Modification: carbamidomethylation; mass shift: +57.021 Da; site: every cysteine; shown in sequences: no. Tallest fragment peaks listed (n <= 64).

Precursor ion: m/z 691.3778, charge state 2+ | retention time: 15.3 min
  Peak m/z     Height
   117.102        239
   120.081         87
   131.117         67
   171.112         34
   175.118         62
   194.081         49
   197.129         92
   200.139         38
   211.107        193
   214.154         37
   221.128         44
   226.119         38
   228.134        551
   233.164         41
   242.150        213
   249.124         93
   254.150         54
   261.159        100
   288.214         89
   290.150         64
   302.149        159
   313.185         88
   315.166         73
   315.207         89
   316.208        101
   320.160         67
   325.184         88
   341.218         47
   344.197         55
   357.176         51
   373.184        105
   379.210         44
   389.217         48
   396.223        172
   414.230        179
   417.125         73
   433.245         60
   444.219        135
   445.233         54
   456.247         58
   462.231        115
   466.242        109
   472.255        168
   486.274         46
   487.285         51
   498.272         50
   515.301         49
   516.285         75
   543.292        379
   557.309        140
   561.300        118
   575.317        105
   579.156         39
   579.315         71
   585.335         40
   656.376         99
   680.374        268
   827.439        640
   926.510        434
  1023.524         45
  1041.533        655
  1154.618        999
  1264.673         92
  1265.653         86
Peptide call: VQLDVFTLSGFR, 0.99
Formula: C64H100N16O18; Error: +0.6 ppm; Share of listed intensity explained: 58%; Bond coverage: 9 of 11; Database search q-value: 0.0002; Observed mass: 1380.741 Da; Residues the ladder does not order: V1-Q2, G10-F11
Fragment annotation: 120.081 imm(F), 175.118 y1, 200.139 a2, 211.107 b2-NH3, 214.154 internal-QL-CO, 221.128 internal-FT-CO, 228.134 b2, 242.150 internal-QL, 249.124 internal-FT, 341.218 b3, 357.176 internal-QLD, 379.210 y3, 414.230 y7++, 456.247 b4, 466.242 y4, 579.315 y5, 680.374 y6, 827.439 y7, 926.510 y8, 1023.524 y9-H2O, 1041.533 y9, 1154.618 y10, 1264.673 y11-H2O, 1265.653 y11-NH3

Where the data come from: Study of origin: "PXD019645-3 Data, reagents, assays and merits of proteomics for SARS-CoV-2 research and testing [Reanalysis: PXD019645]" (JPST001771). The sample: material: cells. The proteins underwent trypsin digestion. Analysis was carried out on Orbitrap Fusion Lumos.